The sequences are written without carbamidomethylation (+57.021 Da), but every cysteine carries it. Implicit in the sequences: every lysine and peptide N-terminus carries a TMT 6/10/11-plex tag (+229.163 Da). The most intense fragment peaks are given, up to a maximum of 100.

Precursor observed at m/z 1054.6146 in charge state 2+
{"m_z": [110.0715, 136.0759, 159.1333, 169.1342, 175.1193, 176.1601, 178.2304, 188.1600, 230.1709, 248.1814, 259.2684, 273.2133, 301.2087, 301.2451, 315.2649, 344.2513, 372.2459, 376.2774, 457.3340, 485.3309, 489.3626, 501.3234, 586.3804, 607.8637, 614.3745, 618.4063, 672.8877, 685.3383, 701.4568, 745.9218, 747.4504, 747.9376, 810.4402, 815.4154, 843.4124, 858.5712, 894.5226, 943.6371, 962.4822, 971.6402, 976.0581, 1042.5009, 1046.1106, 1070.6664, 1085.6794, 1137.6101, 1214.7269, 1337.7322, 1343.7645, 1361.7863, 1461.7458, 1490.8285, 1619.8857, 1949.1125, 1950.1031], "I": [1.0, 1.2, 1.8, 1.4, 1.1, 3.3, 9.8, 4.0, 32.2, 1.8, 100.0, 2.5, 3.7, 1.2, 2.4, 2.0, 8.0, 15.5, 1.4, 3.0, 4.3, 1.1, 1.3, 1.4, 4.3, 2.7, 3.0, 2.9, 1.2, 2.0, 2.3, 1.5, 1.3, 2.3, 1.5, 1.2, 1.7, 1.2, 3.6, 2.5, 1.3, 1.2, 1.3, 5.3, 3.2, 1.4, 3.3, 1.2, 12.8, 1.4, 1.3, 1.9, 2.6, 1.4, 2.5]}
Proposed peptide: AAIEKNEFEEIK (firm)
Chemical formula: C87[13C]12H161N18[15N]3O28 | Monoisotopic mass: 2107.2134 Da | Backbone bonds with an ion: 11 of 11 | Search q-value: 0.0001 | Protein match: Chaperone protein DnaK (dnaK, P17820) | Location: 544-555 | Taxon: Bacillus subtilis | Measured neutral mass: 2107.215 Da | Residues whose order the peaks leave open: none
Fragment assignments:
mz,ion
230.1709,cleaved tag
376.2774,y1
372.2459,b2
489.3626,y2
614.3745,b4
301.2087,b1
1214.7269,b7
1085.6794,b6
672.8877,b8-NH3 2+
485.3309,b3
618.4063,y3
1619.8857,b10
273.2133,a1
971.6402,b5
747.4504,y4
344.2513,a2
745.9218,b9 2+
1490.8285,b9
894.5226,y5
747.9376,y8 2+
457.3340,a3
1361.7863,b8
607.8637,b7 2+
1137.6101,y7
1046.1106,p-NH3 2+
810.4402,b10 2+
586.3804,a4
943.6371,a5

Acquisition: Origin (species): Bacillus subtilis PY79. Conditions of this sample: strain: PY79; material: mature spores; extract: high pH reversed-phase peptide fraction; fraction: 3. Cleavage enzyme: trypsin. The measurements were made on Orbitrap Fusion.